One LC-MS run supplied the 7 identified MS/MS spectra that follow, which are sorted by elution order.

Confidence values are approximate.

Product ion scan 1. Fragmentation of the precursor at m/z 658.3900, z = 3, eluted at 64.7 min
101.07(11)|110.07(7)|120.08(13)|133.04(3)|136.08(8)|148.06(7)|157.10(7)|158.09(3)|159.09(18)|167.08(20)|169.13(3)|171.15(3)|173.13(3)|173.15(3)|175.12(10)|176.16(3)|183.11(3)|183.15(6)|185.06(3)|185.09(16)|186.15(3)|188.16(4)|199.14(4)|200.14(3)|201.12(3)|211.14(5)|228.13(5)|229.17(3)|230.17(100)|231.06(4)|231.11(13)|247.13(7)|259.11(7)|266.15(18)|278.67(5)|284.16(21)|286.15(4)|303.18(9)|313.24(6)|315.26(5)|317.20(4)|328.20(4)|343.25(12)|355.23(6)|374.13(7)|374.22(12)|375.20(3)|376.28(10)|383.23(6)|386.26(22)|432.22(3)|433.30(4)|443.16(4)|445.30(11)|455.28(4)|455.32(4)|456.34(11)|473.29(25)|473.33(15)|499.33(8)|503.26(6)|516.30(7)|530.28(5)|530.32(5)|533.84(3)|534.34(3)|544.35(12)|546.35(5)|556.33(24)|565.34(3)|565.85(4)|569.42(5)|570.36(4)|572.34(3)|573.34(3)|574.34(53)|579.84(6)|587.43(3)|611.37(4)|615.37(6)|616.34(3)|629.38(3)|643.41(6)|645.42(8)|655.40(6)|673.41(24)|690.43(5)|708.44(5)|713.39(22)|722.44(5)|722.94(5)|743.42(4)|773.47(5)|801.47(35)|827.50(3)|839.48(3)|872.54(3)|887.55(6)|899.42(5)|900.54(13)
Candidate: (tmt)-SGVTVQVWK(tmt)PSVVE
Estimated confidence: very strong
Peaks accounted for: [(101.07, "imm Q"), (148.06, "y1"), (159.09, "imm W"), (230.17, "tag ion"), (247.13, "y2"), (266.15, "internal PSV-18"), (284.16, "internal PSV"), (317.20, "b1"), (374.22, "b2"), (383.23, "internal PSVV"), (445.30, "a3"), (455.28, "b3-18"), (473.29, "b3"), (546.35, "a4"), (556.33, "b4-18"), (574.34, "b4"), (643.41, "internal VWK(tmt)"), (645.42, "a5"), (655.40, "b5-18"), (673.41, "b5"), (722.44, "b9^2"), (722.94, "b9^2 13C"), (773.47, "a6"), (801.47, "b6"), (872.54, "a7"), (887.55, "y6"), (900.54, "b7")]

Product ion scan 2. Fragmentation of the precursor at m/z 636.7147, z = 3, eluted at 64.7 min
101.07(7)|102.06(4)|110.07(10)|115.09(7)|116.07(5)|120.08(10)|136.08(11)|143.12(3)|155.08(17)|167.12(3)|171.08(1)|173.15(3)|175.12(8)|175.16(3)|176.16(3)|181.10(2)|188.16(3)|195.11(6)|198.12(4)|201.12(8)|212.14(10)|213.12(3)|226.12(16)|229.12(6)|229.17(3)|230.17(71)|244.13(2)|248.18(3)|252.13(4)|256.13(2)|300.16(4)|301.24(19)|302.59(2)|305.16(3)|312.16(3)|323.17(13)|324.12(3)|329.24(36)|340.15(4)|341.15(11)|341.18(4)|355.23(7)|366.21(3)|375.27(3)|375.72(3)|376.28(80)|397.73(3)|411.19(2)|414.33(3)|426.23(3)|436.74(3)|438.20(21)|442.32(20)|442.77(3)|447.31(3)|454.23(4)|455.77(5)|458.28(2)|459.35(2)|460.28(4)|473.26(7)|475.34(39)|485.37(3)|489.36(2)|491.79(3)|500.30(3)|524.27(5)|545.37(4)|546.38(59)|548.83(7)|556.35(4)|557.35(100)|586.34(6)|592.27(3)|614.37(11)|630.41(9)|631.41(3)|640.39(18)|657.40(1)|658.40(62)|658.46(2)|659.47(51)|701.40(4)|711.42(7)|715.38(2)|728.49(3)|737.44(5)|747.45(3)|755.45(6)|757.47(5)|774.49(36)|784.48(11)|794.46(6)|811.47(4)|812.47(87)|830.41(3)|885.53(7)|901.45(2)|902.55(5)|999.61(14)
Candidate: (tmt)-VLDTPGPPQN(deam)LAVK(tmt)
Estimated confidence: very strong
Peaks accounted for: [(101.07, "imm Q"), (155.08, "internal PG"), (167.12, "internal PP-28"), (195.11, "internal PP"), (198.12, "internal PQ-28"), (201.12, "internal LD-28"), (226.12, "internal PQ"), (229.12, "internal LD"), (230.17, "tag ion"), (252.13, "internal PGP"), (256.13, "internal TPG"), (300.16, "internal N(deam)LA"), (301.24, "a1"), (323.17, "internal PPQ"), (329.24, "b1"), (341.15, "internal PQN(deam)"), (376.28, "y1"), (414.33, "a2"), (438.20, "internal PPQN(deam)"), (442.32, "b2"), (454.23, "internal PQN(deam)L"), (475.34, "y2"), (491.79, "y7-17^2"), (500.30, "y7^2"), (546.38, "y3"), (548.83, "y8^2"), (557.35, "b3"), (592.27, "internal PGPPQN(deam)"), (640.39, "b4-18"), (658.40, "b4"), (659.47, "y4"), (737.44, "b5-18"), (755.45, "b5"), (757.47, "y5-17"), (774.49, "y5"), (784.48, "a6"), (794.46, "b6-18"), (812.47, "b6"), (885.53, "y6-17"), (902.55, "y6"), (999.61, "y7")]

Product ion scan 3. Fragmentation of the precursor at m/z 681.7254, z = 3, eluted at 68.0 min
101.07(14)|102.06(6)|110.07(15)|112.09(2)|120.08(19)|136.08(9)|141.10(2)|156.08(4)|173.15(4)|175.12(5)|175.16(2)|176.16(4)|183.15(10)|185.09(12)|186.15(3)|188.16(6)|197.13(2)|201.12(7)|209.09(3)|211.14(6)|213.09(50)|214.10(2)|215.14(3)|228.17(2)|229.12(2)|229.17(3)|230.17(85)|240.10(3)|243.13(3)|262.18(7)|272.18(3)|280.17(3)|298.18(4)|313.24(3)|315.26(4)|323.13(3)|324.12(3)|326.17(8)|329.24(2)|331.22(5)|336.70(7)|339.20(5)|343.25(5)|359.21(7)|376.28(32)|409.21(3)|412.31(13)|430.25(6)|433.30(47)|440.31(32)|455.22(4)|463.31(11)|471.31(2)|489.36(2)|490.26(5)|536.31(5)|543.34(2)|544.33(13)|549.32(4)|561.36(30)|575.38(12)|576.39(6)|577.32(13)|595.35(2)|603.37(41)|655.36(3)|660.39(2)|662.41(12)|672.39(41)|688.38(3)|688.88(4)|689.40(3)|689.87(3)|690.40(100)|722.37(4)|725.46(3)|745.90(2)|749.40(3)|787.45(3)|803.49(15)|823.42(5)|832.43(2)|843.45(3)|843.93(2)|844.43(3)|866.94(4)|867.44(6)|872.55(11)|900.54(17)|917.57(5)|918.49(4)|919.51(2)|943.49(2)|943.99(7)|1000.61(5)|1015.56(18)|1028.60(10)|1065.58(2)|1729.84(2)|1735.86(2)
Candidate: (tmt)-PLYSPLQPDIEQGK(tmt)
Estimated confidence: very strong
Peaks accounted for: [(101.07, "imm Q"), (102.06, "imm E"), (136.08, "imm Y"), (183.15, "internal PL-28"), (185.09, "internal SP"), (201.12, "internal DI-28"), (211.14, "internal PL"), (213.09, "internal PD"), (215.14, "internal IE-28"), (229.12, "internal DI"), (230.17, "tag ion"), (243.13, "internal IE"), (280.17, "internal SPL-18"), (298.18, "internal SPL"), (326.17, "internal PDI"), (336.70, "y4-18^2"), (339.20, "internal PLQ"), (376.28, "y1"), (412.31, "a2"), (433.30, "y2"), (440.31, "b2"), (455.22, "internal PDIE"), (543.34, "y3-18"), (544.33, "y3-17"), (561.36, "y3"), (575.38, "a3"), (603.37, "b3"), (662.41, "a4"), (672.39, "b4-18"), (690.40, "b4"), (787.45, "b5"), (803.49, "y5"), (872.55, "a6"), (900.54, "b6"), (1000.61, "a7"), (1015.56, "y7"), (1028.60, "b7")]

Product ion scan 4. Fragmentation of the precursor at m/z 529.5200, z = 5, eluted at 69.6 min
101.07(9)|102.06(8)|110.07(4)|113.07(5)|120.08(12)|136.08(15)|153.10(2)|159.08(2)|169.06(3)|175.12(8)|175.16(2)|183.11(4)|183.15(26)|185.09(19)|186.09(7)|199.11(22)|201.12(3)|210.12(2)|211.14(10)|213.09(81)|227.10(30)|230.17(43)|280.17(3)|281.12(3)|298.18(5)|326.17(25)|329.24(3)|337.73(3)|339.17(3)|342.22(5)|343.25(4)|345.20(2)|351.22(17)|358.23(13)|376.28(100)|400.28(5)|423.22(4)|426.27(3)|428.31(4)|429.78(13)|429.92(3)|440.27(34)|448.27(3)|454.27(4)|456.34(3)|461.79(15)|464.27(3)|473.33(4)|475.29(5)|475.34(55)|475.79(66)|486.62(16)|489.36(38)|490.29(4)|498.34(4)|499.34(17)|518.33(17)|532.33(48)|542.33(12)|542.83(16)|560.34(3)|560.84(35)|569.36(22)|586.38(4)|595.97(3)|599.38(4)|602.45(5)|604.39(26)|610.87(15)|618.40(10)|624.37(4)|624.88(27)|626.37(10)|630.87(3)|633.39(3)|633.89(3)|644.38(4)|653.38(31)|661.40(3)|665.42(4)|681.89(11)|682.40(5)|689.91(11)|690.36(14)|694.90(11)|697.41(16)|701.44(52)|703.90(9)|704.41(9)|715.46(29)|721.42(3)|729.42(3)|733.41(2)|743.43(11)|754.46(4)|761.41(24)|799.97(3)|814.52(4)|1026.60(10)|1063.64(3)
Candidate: (tmt)-YK(tmt)EAIGQGTPIPDLPEVK(tmt) selected as M+1
Estimated confidence: strong
Peaks accounted for: [(101.07, "imm Q"), (102.06, "imm E"), (136.08, "imm Y"), (159.08, "internal GT"), (183.15, "internal PI-28"), (185.09, "internal PD-28"), (186.09, "internal GQ"), (199.11, "internal TP"), (211.14, "internal PI"), (213.09, "internal PD"), (227.10, "internal PE"), (230.17, "tag ion"), (326.17, "internal IPD"), (342.22, "y4-18^2"), (351.22, "y4^2"), (376.28, "y1"), (423.22, "internal PIPD"), (440.27, "b3^2"), (475.34, "y2"), (475.79, "b4^2"), (532.33, "b5^2"), (560.84, "b6^2"), (586.38, "y3-18"), (604.39, "y3"), (624.88, "b7^2"), (644.38, "b8-18^2"), (653.38, "b8^2"), (694.90, "b9-18^2"), (701.44, "y4"), (703.90, "b9^2"), (704.41, "b9^2 13C"), (743.43, "b10-18^2"), (799.97, "b11-18^2"), (814.52, "y5"), (1026.60, "y7")]

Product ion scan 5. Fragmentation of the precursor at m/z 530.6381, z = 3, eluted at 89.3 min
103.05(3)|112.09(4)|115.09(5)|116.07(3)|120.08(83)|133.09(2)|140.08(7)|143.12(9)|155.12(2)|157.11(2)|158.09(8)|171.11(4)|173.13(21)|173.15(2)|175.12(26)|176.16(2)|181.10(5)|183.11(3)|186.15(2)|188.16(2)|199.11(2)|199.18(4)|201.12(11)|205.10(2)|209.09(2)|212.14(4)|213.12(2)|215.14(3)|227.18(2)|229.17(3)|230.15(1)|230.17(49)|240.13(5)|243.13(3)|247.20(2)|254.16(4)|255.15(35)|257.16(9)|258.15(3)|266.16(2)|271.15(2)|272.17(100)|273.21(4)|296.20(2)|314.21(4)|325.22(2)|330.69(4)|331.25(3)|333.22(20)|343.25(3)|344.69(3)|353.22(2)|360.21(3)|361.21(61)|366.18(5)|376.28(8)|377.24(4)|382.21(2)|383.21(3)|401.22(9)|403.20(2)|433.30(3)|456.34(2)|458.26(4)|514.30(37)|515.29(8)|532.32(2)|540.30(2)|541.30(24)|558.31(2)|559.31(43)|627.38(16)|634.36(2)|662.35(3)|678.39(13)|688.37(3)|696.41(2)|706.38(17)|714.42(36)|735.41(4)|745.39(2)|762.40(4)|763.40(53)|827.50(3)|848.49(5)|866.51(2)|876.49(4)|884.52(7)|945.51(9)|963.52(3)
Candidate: (tmt)-MPTFGLSLLEPR
Estimated confidence: very strong
Peaks accounted for: [(112.09, "imm R-17"), (120.08, "imm F"), (143.12, "internal GL-28"), (157.11, "y1-18"), (158.09, "y1-17"), (171.11, "internal GL"), (173.13, "internal LS-28"), (175.12, "y1"), (181.10, "internal PT-18"), (183.11, "internal LS-18"), (199.11, "internal PT"), (199.18, "internal LL-28"), (201.12, "internal LS"), (205.10, "internal FG"), (215.14, "internal LE-28"), (227.18, "internal LL"), (230.17, "tag ion"), (240.13, "internal GLS-18"), (243.13, "internal LE"), (254.16, "y2-18"), (255.15, "y2-17"), (258.15, "internal GLS"), (272.17, "y2"), (296.20, "internal LSL-18"), (314.21, "internal LSL"), (333.22, "a1"), (361.21, "b1"), (383.21, "y3-18"), (401.22, "y3"), (403.20, "internal PTFG"), (458.26, "b2"), (514.30, "y4"), (541.30, "b3-18"), (558.31, "y10-17^2"), (559.31, "b3"), (627.38, "y5"), (678.39, "a4"), (688.37, "b4-18"), (696.41, "y6-18"), (706.38, "b4"), (714.42, "y6"), (735.41, "a5"), (745.39, "b5-18"), (763.40, "b5"), (827.50, "y7"), (848.49, "a6"), (866.51, "y8-18"), (876.49, "b6"), (884.52, "y8"), (945.51, "b7-18"), (963.52, "b7")]

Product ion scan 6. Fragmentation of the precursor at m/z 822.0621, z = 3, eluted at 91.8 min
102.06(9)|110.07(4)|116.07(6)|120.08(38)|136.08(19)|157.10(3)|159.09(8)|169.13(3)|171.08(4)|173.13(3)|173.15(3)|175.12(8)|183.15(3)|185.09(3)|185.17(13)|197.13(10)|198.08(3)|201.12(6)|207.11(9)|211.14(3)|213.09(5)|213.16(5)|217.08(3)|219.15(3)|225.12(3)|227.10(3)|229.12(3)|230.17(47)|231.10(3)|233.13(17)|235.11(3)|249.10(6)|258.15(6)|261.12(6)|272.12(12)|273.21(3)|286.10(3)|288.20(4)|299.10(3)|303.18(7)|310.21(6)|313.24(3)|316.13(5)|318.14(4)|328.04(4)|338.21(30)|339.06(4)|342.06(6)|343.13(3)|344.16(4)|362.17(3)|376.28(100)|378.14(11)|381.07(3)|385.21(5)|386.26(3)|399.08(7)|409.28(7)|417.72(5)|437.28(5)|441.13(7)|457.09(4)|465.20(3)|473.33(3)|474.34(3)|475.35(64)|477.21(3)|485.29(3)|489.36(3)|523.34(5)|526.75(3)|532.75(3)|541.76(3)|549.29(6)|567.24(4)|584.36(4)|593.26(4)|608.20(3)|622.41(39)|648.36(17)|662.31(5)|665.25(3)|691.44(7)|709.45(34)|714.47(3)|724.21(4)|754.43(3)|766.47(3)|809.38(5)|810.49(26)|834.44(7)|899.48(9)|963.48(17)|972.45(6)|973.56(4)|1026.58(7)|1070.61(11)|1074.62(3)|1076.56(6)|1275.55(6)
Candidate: (tmt)-AM(ox)TVWELISSEYFTEEQR
Estimated confidence: strong
Peaks accounted for: [(102.06, "imm E"), (120.08, "imm F"), (136.08, "imm Y"), (159.09, "imm W"), (175.12, "y1"), (230.17, "tag ion"), (273.21, "a1"), (303.18, "y2"), (485.29, "b3-64"), (549.29, "b3"), (584.36, "b4-64"), (648.36, "b4"), (662.31, "y5"), (809.38, "y6"), (834.44, "b5"), (899.48, "b6-64"), (963.48, "b6"), (972.45, "y7"), (1076.56, "b7"), (1275.55, "y10")]

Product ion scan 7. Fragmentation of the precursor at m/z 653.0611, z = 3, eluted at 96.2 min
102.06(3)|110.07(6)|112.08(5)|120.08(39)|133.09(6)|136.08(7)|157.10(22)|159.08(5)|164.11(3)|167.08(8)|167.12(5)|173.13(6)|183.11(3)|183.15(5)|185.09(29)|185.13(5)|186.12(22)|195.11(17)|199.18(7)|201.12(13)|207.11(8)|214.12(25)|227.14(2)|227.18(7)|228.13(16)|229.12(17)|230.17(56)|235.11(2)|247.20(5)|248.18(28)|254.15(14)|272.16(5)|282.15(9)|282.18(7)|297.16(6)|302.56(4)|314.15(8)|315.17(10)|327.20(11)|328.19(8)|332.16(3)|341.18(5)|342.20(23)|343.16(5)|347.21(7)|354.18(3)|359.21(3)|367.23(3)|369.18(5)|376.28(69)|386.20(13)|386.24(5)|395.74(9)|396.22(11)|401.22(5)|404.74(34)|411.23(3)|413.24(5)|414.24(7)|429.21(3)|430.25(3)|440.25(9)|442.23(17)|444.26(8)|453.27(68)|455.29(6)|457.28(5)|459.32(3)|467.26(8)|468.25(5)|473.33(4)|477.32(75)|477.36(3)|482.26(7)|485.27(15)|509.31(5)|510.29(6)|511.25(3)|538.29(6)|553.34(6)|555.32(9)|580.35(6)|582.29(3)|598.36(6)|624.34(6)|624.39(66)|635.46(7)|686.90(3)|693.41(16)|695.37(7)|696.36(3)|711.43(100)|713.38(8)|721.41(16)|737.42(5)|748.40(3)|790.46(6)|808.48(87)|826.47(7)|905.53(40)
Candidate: ASINVLDLIIPPSFTK(tmt)
Estimated confidence: very strong
Peaks accounted for: [(120.08, "imm F"), (157.10, "internal PS-28"), (159.08, "b2"), (167.08, "internal PS-18"), (167.12, "internal PP-28"), (173.13, "internal SI-28"), (183.11, "internal SI-18"), (185.09, "internal PS"), (186.12, "internal NV-28"), (195.11, "internal PP"), (199.18, "internal LI-28"), (201.12, "internal SI"), (207.11, "internal SF-28"), (214.12, "internal NV"), (227.18, "internal LI"), (228.13, "internal IN"), (229.12, "internal LD"), (230.17, "tag ion"), (235.11, "internal SF"), (254.15, "b3-18"), (272.16, "b3"), (282.15, "internal PPS"), (297.16, "internal SIN-18"), (314.15, "internal PSF-18"), (315.17, "internal SIN"), (327.20, "internal INV"), (328.19, "internal VLD"), (332.16, "internal PSF"), (342.20, "internal LDL"), (347.21, "y4-18^2"), (369.18, "b4-17"), (376.28, "y1"), (386.20, "b4"), (395.74, "y5-18^2"), (404.74, "y5^2"), (414.24, "internal SINV"), (429.21, "internal PPSF"), (442.23, "internal NVLD"), (444.26, "y6-18^2"), (453.27, "y6^2"), (455.29, "internal LDLI"), (457.28, "a5"), (459.32, "y2-18"), (467.26, "b5-18"), (468.25, "b5-17"), (477.32, "y2"), (485.27, "b5"), (580.35, "b6-18"), (598.36, "b6"), (624.39, "y3"), (693.41, "y4-18"), (695.37, "b7-18"), (696.36, "b7-17"), (711.43, "y4"), (713.38, "b7"), (790.46, "y5-18"), (808.48, "y5"), (826.47, "b8"), (905.53, "y6")]

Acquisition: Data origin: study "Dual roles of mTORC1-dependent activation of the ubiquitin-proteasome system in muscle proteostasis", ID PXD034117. The biological material was derived from Mus musculus. Conditions of this sample: material: skeletal muscle. Digestion of the proteins employed trypsin. The mass spectrometer used for acquisition was Q Exactive HF.